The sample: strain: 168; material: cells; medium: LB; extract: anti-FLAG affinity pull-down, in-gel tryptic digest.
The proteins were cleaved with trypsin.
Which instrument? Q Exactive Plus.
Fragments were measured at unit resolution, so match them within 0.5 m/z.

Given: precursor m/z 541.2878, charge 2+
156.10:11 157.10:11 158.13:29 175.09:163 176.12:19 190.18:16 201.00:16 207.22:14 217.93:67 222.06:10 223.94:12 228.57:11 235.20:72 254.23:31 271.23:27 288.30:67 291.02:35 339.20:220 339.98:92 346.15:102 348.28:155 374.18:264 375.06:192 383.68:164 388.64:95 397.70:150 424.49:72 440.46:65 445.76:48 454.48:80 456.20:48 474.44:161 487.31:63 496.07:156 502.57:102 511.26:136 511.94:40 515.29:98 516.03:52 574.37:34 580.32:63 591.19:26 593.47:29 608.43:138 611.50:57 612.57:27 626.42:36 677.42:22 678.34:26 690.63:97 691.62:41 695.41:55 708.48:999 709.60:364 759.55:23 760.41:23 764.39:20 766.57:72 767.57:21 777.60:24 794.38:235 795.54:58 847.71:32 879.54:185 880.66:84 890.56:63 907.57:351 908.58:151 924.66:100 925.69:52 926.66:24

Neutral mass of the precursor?
By the relation M = (m/z − 1.00728) × 2, M is 1080.561 Da.

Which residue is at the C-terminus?
Arginine, written R.

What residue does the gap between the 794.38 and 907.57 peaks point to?
Subtraction gives 113.19, which matches the residue mass of leucine or isoleucine (L/I) (113.08).

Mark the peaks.
175.09 y1, 288.30 y2, 474.44 y4, 611.50 y5, 708.48 y6, 374.18 b3, 608.43 b5, 695.41 b6, 348.28 b6 2+, 794.38 b7, 907.57 b8, 158.13 y1-NH3, 271.23 y2-NH3, 593.47 y5-H2O, 677.42 b6-H2O, 678.34 b6-NH3, 890.56 b8-NH3, 346.15 a3, 580.32 a5, 879.54 a8, 612.57 y5 isotope, 709.60 y6 isotope, 795.54 b7 isotope, 908.58 b8 isotope

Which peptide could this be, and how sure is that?
C[+57.0215]GRPHSVIR (confidence 99%)

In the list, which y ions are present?
y1, y2, y4, y5 and y6.

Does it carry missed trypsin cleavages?
No missed cleavages.

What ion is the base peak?
The peak at m/z 708.48 belongs to y6, i.e. the last 6 residues (PHSVIR), charge 1+.